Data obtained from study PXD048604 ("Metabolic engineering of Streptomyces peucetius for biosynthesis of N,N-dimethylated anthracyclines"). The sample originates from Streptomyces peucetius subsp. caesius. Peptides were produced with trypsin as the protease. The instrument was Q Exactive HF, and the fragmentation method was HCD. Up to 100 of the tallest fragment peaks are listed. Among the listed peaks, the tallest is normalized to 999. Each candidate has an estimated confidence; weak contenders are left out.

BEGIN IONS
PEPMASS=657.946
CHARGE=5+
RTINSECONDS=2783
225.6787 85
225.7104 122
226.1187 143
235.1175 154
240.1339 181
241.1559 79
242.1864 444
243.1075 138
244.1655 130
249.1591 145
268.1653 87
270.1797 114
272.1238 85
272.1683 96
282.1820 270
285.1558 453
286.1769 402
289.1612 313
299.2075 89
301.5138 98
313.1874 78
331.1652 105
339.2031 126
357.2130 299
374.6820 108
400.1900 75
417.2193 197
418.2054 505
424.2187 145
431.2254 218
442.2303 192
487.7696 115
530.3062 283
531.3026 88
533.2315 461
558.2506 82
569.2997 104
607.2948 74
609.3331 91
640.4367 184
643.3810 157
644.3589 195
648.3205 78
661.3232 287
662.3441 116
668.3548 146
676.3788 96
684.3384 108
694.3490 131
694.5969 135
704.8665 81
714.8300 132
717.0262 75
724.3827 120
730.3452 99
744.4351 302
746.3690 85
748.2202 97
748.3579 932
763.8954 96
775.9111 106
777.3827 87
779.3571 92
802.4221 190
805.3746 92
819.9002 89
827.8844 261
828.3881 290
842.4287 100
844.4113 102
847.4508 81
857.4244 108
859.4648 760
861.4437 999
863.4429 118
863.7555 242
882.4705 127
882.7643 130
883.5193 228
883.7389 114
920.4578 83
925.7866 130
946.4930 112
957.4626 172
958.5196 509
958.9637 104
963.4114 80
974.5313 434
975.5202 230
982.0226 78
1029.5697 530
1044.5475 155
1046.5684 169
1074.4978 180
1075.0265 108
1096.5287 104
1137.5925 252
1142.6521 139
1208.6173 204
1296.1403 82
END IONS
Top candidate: GQVIIK(+58.01)PGSVTPHTEFEAQAYILSKDEGGR
Reliability: 60%
Precursor neutral mass: 3284.694 Da
Explained peaks:
y3 289.1612
y4 418.2054
y5 533.2315
y6 661.3232
y6++ 331.1652
y7 748.3579
y7++ 374.6820
y8 861.4437
y8++ 431.2254
y9 974.5313
y9++ 487.7696
y10 1137.5925
y10++ 569.2997
y11 1208.6173
y15++ 842.4287
y17++ 957.4626
y18+++ 684.3384
y24+++ 863.7555
y25+++ 925.7866
b3 285.1558
b18++ 975.5202
b20+++ 717.0262
y4-H2O 400.1900
y7-H2O 730.3452
y8-NH3 844.4113
internal PGSVT 442.2303